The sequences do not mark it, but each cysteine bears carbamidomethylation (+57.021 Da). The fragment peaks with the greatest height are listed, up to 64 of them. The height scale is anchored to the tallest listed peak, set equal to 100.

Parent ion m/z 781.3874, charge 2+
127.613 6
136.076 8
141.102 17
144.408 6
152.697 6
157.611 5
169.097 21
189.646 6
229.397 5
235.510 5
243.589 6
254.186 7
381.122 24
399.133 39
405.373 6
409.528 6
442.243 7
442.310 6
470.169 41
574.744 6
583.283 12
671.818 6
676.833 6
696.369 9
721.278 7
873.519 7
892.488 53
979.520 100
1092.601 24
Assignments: 583.28: y5; 979.52: b8; 136.08: Imm-Y
Putative IDs:
#1 SRDMKFLTGYESK (prob. 45%)
Precursor neutral mass: 1560.760 Da

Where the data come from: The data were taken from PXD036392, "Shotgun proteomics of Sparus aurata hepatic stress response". Origin (species): Sparus aurata. Conditions of this sample: material: liver; trial: net handling; time: 45 days. The peptides result from digestion with trypsin. Instrument | Q Exactive.